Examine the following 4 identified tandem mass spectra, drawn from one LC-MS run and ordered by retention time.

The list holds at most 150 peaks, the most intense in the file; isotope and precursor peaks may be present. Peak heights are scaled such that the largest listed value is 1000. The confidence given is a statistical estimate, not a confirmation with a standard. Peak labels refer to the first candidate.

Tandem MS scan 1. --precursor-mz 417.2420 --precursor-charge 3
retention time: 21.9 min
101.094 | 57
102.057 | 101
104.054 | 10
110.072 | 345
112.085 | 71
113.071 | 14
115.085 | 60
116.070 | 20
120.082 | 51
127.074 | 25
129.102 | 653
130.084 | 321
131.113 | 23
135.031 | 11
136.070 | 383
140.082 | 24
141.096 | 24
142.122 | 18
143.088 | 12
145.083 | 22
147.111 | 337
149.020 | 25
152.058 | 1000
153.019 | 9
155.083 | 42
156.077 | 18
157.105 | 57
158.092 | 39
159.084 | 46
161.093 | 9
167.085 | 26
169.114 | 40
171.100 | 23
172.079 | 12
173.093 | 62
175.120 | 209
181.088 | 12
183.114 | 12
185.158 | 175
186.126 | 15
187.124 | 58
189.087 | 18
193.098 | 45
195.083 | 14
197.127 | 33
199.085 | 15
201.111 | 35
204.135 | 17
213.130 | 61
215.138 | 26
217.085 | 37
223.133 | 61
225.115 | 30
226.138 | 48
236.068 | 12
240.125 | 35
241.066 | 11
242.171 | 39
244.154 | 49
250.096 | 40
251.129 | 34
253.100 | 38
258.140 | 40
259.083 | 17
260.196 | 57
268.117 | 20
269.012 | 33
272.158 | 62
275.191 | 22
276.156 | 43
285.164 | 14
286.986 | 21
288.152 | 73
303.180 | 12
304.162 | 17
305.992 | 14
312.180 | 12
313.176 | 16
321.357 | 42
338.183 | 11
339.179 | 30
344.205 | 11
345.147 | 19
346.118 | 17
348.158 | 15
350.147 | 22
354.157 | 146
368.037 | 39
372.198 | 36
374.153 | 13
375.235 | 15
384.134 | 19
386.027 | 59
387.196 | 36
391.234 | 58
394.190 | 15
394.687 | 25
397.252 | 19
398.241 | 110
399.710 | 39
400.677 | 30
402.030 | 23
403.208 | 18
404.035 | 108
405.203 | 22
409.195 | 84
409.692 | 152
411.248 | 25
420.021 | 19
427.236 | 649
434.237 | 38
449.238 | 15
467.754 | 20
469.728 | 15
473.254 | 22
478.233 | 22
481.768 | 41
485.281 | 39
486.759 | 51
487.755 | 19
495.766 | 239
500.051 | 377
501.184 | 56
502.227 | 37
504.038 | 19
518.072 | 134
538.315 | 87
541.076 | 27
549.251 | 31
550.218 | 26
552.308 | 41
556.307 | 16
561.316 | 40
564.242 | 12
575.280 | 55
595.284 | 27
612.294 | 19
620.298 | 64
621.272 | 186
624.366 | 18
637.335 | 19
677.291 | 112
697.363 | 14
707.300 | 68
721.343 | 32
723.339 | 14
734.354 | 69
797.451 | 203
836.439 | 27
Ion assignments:
Imm-H: 110.072
Imm-R-NH3: 112.085
y1-H2O: 129.102
y1-NH3: 130.084
b2^2+: 143.088
y1: 147.111
y2: 260.196
b2: 285.164
a3: 344.205
PDH internal: 350.147
b3: 372.198
y3: 397.252
b7^2+: 427.236
b4: 485.281
b8-H2O^2+: 486.759
b8^2+: 495.766
y9-H2O^2+: 538.315
b9^2+: 552.308
b5-NH3: 624.366
b7-NH3: 836.439
Leading candidate: RQSLRPDHIK, probable, 95%
PTMs: none; Theoretical neutral mass: 1248.7051 Da; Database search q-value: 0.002

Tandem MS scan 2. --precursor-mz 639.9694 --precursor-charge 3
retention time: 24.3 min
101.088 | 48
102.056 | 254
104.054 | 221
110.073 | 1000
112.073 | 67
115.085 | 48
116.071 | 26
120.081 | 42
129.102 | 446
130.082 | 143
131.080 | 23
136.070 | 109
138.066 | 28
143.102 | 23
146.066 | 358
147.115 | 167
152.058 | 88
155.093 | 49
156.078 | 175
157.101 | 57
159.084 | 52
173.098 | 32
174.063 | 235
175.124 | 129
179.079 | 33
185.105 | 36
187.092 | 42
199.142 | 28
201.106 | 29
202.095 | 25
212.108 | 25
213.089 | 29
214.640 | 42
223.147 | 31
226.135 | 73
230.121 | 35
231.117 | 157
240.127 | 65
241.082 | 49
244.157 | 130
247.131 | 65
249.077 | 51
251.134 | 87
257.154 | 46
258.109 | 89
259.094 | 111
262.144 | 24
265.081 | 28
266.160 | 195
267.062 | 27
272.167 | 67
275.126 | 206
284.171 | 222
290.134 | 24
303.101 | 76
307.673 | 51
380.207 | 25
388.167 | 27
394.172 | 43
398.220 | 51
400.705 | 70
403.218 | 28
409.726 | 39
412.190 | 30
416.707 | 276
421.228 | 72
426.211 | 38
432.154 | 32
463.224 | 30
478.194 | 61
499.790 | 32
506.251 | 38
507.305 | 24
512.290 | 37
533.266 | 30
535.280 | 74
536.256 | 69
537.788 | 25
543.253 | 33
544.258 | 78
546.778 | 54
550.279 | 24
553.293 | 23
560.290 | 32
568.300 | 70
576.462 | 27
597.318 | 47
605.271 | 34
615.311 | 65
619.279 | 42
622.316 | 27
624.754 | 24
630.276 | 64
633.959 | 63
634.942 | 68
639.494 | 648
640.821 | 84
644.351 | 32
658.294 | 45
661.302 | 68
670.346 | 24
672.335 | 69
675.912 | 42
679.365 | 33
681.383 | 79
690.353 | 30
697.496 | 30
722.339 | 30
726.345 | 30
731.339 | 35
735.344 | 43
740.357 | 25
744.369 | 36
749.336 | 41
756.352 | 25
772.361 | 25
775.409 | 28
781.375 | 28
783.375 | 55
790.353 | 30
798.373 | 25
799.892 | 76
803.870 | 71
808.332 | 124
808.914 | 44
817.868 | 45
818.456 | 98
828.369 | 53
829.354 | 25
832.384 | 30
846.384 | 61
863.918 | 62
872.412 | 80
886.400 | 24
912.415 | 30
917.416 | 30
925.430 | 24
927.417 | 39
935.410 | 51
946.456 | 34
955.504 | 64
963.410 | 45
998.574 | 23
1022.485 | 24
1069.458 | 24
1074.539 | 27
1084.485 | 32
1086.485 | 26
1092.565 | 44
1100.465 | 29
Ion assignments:
Imm-E: 102.056
Imm-M: 104.054
Imm-H: 110.073
Imm-F: 120.081
y1-H2O: 129.102
a1: 146.066
y1: 147.115
y2-H2O: 266.160
y2: 284.171
b2: 303.101
HLF internal: 398.220
y3-H2O: 403.218
y6^2+: 409.726
y3: 421.228
HHLF internal: 535.280
y8^2+: 546.778
y4: 568.300
y9^2+: 615.311
precursor-H2O^3+: 633.959
y10^2+: 679.365
y5: 681.383
b11^2+: 749.336
y12-NH3^2+: 799.892
b6-H2O: 808.332
b12^2+: 817.868
y6: 818.456
y13-H2O^2+: 863.918
b13^2+: 886.400
a7: 935.410
y7: 955.504
b7: 963.410
y8: 1092.565
b8: 1100.465
Leading candidate: [Acetyl]-MEEEKHHHHLFHHK, secure, 99%
PTMs: acetylation on the N-terminus; Theoretical neutral mass: 1916.8853 Da; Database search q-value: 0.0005

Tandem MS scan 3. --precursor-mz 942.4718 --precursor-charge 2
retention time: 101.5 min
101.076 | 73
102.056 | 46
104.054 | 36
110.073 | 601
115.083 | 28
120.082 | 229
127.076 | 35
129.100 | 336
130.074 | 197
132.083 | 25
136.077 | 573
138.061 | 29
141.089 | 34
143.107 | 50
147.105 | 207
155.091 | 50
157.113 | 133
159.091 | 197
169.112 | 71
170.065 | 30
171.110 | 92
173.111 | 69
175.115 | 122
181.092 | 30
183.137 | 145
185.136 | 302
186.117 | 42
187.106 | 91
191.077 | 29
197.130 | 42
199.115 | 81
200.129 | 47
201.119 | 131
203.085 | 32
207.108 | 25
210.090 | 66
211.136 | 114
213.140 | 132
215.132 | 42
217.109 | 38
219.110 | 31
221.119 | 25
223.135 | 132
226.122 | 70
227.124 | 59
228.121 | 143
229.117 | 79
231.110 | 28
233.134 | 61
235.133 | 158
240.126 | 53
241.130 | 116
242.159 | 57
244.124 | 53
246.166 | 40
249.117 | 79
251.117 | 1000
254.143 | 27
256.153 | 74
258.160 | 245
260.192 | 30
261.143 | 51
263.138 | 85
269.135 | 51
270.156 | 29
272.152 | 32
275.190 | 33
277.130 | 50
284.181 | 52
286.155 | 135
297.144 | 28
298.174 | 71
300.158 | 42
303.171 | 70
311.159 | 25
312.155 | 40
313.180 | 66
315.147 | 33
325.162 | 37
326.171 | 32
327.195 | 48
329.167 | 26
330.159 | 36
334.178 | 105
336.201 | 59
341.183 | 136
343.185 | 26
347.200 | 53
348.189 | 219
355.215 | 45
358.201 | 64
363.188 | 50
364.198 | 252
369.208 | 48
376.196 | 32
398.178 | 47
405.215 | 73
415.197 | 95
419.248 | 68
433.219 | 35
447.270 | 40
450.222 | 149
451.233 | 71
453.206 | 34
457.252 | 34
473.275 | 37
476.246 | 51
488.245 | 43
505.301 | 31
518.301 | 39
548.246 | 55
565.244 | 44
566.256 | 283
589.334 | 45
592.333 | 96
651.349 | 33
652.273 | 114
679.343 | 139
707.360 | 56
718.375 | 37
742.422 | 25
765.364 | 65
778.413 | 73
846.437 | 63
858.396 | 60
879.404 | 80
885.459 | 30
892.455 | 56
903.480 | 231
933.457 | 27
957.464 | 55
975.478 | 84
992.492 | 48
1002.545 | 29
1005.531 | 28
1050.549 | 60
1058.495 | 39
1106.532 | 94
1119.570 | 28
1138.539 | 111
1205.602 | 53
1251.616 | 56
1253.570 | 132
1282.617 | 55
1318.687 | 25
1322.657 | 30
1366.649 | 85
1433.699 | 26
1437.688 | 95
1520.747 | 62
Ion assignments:
Imm-E: 102.056
Imm-H: 110.073
b2: 251.117
a3: 336.201
y3: 363.188
b3: 364.198
b4-H2O: 433.219
y4: 450.222
b4: 451.233
b5-H2O: 548.246
y5: 565.244
b5: 566.256
b12-H2O^2+: 651.349
y6: 652.273
b6: 679.343
y7: 765.364
b7: 778.413
y8: 879.404
b8: 892.455
precursor-H2O^2+: 933.457
y9-NH3: 975.478
y9: 992.492
b9: 1005.531
y10: 1106.532
b10: 1119.570
y11: 1205.602
y12: 1318.687
y13: 1433.699
y14: 1520.747
Leading candidate: [Acetyl]-AHLSDLVNLNLSDSSEK, secure, 99%
PTMs: acetylation on the N-terminus; Theoretical neutral mass: 1882.9272 Da; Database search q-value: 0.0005; From protein: Glutamine synthetase (LOC102595103, M1C6B8); Position in protein: 2-18; Species: Solanum tuberosum

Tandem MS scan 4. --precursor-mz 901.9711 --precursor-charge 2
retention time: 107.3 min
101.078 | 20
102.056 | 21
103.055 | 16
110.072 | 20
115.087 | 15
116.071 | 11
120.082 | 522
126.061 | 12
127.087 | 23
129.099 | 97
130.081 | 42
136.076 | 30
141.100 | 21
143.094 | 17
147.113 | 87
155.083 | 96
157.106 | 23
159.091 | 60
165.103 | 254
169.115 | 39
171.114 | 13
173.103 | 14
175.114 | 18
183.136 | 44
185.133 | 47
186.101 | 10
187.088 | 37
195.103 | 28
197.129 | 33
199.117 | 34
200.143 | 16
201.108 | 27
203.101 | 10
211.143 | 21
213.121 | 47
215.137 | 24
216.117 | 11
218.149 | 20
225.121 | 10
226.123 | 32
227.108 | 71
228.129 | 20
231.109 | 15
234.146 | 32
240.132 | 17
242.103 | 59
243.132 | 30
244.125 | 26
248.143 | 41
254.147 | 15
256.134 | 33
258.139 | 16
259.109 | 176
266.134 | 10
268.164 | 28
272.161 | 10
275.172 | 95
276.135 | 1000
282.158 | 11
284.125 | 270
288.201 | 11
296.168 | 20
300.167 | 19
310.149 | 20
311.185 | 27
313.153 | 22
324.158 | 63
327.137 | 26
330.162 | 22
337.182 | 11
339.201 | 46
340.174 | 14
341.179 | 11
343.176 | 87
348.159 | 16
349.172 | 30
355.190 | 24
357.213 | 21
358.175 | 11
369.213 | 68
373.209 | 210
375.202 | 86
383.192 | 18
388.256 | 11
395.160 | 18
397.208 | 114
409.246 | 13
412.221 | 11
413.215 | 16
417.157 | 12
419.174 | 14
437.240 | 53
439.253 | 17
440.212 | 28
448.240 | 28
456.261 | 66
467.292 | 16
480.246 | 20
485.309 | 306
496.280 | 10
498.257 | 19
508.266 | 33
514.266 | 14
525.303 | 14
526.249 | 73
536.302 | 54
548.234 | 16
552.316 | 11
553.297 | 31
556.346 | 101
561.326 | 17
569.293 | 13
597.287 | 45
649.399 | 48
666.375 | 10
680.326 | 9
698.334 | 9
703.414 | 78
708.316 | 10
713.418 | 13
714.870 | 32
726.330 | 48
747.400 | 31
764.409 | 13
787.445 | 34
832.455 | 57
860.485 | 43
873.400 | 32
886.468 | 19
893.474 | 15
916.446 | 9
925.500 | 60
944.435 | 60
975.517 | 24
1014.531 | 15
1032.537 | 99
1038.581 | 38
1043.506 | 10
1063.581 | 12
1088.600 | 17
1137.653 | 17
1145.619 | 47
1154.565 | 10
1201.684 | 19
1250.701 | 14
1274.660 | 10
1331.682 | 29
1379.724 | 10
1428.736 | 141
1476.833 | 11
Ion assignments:
Imm-E: 102.056
Imm-F: 120.082
PG-CO internal: 127.087
y1: 147.113
PG internal: 155.083
IG internal: 171.114
VP internal: 197.129
PI internal: 211.143
EI-CO internal: 215.137
y2: 218.149
EI internal: 243.132
a2: 248.143
VPG internal: 254.147
b2-NH3: 259.109
PIG internal: 268.164
y3: 275.172
b2: 276.135
PGE internal: 284.125
APIG internal: 339.201
b3-NH3: 358.175
b3: 375.202
VPGE internal: 383.192
y4: 388.256
PGEI internal: 397.208
y5: 485.309
PGEIE internal: 526.249
y6: 556.346
PGEIEA internal: 597.287
y7: 703.414
y14^2+: 714.870
y15^2+: 764.409
y8: 832.455
y9-NH3: 886.468
y10-H2O: 1014.531
y10: 1032.537
y11: 1145.619
y12: 1274.660
y13: 1331.682
y14: 1428.736
Leading candidate: FQVPGEIEAEFAPIGAK, secure, 99%
PTMs: none; Theoretical neutral mass: 1801.9251 Da; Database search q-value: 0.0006

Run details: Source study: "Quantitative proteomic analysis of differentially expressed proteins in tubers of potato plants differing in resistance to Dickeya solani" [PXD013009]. The sample was obtained from Solanum tuberosum. Conditions of this sample: material: tuber tissue. Digestion of the proteins employed trypsin. The spectra were recorded on Q Exactive.